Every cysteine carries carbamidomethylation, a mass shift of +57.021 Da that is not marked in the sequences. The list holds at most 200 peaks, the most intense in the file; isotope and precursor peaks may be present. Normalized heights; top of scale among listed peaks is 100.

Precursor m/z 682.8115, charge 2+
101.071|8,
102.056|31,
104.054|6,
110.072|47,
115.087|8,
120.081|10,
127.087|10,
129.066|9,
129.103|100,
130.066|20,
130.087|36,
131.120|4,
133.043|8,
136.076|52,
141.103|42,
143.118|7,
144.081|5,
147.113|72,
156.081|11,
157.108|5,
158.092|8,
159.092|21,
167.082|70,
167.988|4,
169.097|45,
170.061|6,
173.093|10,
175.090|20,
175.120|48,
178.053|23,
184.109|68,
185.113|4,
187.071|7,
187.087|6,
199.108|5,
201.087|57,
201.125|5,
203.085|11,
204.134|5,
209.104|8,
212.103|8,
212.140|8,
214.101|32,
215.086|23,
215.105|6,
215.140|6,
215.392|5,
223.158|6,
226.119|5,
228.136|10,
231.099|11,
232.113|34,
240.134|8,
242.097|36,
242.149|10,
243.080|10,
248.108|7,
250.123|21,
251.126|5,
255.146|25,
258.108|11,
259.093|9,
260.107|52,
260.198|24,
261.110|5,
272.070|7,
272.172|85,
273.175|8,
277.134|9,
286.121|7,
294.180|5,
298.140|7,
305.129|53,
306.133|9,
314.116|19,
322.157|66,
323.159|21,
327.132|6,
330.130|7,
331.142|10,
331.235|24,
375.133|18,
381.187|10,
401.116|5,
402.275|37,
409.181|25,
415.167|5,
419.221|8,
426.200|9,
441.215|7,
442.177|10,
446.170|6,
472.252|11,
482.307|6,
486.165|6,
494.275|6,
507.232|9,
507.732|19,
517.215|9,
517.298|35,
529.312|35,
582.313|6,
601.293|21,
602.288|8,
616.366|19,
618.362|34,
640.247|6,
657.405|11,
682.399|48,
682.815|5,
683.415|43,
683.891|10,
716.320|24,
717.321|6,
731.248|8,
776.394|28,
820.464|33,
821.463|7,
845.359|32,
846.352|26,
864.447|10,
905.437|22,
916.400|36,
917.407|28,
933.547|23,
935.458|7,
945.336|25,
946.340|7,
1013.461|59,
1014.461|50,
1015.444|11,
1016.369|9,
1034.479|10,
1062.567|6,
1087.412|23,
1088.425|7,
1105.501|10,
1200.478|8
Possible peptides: {"QMAEECVDAAIK": 0.99}
PTMs: only the fixed ones
Monoisotopic mass: 1363.6112 Da
Backbone bonds with an ion: 10 of 11
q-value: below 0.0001
Source protein: glycerol-3-phosphate dehydrogenase (NCU05454, F5HHQ6)
Location: 455-466
Precursor neutral mass: 1363.608 Da
Fragment annotation: 101.071 is a1 | 102.056 is imm. E | 104.054 is imm. M | 129.103 is y1-H2O | 130.087 is y1-NH3 | 133.043 is imm. C(cam) | 147.113 is y1 | 232.113 is a2 | 242.097 is b2-H2O | 243.080 is b2-NH3 | 258.108 is internal DAA | 260.107 is b2 | 260.198 is y2 | 261.110 is b2+i | 314.116 is b3-NH3 | 330.130 is internal AEE | 331.142 is b3 | 331.235 is y3 | 375.133 is internal CVD | 402.275 is y4 | 442.177 is b4-H2O | 446.170 is internal CVDA | 517.298 is y5 | 616.366 is y6 | 682.815 is prec^2 | 731.248 is b6-H2O | 776.394 is y7 | 905.437 is y8 | 945.336 is b8-H2O | 946.340 is b8-H2O+i | 1016.369 is b9-H2O | 1034.479 is y9 | 1087.412 is b10-H2O | 1088.425 is b10-H2O+i | 1105.501 is y10 | 1200.478 is b11-H2O

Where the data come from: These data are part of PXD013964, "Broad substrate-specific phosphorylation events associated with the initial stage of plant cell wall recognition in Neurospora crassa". Source species: Neurospora crassa. The sample: strain: FGSC 2489; genotype: wild type; medium: Vogel's salts, pre-grown on 2% sucrose; treatment: D-xylose; dose: 2 mM; time: 2 minute. Protein cleavage by trypsin. Instrument | Q Exactive.